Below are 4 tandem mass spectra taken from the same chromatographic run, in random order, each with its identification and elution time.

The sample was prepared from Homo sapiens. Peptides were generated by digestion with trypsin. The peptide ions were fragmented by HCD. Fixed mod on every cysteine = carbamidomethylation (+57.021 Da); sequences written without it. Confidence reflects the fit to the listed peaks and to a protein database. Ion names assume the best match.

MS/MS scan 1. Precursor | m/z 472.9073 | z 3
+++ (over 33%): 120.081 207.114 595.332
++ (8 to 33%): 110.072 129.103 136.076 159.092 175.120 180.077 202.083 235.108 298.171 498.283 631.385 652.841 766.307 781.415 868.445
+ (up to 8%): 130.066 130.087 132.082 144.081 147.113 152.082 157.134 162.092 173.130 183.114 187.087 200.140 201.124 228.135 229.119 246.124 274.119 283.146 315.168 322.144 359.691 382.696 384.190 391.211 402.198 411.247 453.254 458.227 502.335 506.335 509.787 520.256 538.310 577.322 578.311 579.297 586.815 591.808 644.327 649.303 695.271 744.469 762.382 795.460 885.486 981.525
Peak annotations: 110.072 [immonium H] | 120.081 [immonium F] | 159.092 [immonium W] | 173.130 [IS-CO internal] | 175.120 [y1] | 183.114 [IS-H2O internal] | 200.140 [NI-CO internal] | 201.124 [IS internal] | 202.083 [SN internal] | 207.114 [a2] | 228.135 [NI internal] | 235.108 [b2] | 246.124 [SW-CO internal] | 274.119 [SW internal] | 298.171 [y5++] | 315.168 [SNI internal] | 322.144 [b3] | 382.696 [y6-NH3++] | 391.211 [y6++] | 402.198 [SNIS internal] | 411.247 [y3] | 498.283 [y4] | 577.322 [y5-H2O] | 578.311 [y5-NH3] | 591.808 [y10++] | 595.332 [y5] | 781.415 [y6] | 868.445 [y7] | 981.525 [y8]
ID: SFSNISWPSHVR (very strong)
Retention time: 38.3 min

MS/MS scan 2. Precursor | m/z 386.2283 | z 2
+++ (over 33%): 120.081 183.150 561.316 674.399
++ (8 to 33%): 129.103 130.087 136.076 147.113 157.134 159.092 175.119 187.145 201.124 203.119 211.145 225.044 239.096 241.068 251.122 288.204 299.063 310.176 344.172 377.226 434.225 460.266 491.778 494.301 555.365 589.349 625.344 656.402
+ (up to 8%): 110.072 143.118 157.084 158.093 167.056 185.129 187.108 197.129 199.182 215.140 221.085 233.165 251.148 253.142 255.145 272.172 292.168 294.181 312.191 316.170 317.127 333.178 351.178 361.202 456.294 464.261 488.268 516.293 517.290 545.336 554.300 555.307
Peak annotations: 158.093 [y1-NH3] | 159.092 [immonium W] | 175.119 [y1] | 183.150 [a2] | 211.145 [b2] | 294.181 [b3-H2O] | 312.191 [b3] | 344.172 [y2-NH3] | 361.202 [y2] | 377.226 [precursor-H2O++] | 460.266 [y3] | 561.316 [y4] | 674.399 [y5]
ID: PLTVWR (very strong)
Retention time: 35.4 min

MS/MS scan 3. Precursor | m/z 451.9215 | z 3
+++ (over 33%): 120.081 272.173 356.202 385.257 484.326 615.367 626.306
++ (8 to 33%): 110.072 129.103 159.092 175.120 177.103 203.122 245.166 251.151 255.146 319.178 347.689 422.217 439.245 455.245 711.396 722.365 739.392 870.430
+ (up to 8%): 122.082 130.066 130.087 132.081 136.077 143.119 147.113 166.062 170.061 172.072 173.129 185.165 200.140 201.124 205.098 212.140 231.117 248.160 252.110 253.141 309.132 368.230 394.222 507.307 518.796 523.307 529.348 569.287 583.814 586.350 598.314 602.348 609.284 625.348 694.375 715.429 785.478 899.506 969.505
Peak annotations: 110.072 [immonium H] | 120.081 [immonium F] | 172.072 [NG internal] | 175.120 [y1] | 177.103 [a2] | 203.122 [MV-CO internal] | 205.098 [b2] | 231.117 [MV internal] | 251.151 [IH internal] | 252.110 [HN internal] | 255.146 [y2-NH3] | 272.173 [y2] | 309.132 [HNG internal] | 368.230 [y3-NH3] | 385.257 [y3] | 422.217 [IHNG internal] | 455.245 [b4] | 484.326 [y4] | 518.796 [y9++] | 569.287 [b5] | 598.314 [a6] | 609.284 [b6-NH3] | 615.367 [y5] | 626.306 [b6] | 711.396 [a7] | 722.365 [b7-NH3] | 739.392 [b7] | 785.478 [y7] | 870.430 [b8] | 899.506 [y8] | 969.505 [b9]
ID: GFIHNGIMVLPR (very strong)
Retention time: 41.8 min

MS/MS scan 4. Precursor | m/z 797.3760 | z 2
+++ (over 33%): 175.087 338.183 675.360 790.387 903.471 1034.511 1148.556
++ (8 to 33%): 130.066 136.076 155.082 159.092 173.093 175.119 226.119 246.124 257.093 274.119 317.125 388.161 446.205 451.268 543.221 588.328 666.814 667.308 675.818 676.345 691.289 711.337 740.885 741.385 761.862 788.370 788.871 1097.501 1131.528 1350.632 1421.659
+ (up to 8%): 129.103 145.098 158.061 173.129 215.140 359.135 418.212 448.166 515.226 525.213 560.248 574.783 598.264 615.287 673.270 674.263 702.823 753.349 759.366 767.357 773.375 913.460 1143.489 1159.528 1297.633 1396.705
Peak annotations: 136.076 [immonium Y] | 145.098 [a2] | 155.082 [b2-H2O] | 159.092 [immonium W] | 173.093 [b2] | 175.119 [y1] | 226.119 [b3-H2O] | 246.124 [AW[Oxidation]-CO internal] | 274.119 [AW[Oxidation] internal] | 317.125 [W[Oxidation]N internal] | 338.183 [y2] | 388.161 [AW[Oxidation]N internal] | 418.212 [a4] | 446.205 [b4] | 448.166 [W[Oxidation]NM internal] | 451.268 [y3] | 543.221 [b5-NH3] | 560.248 [b5] | 574.783 [y9++] | 588.328 [y4] | 666.814 [y10-H2O++] | 667.308 [y10-NH3++] | 674.263 [b6-NH3] | 675.360 [y5] | 675.818 [y10++] | 691.289 [b6] | 702.823 [y11-NH3++] | 711.337 [y11++] | 753.349 [y12-NH3++] | 761.862 [y12++] | 788.370 [precursor-H2O++] | 788.871 [precursor-NH3++] | 790.387 [y6] | 903.471 [y7] | 1034.511 [y8] | 1131.528 [y9-NH3] | 1143.489 [b10] | 1148.556 [y9] | 1350.632 [y10] | 1421.659 [y11]
ID: ATAW[Oxidation]NMLDSHLYR (very strong)
Retention time: 42.8 min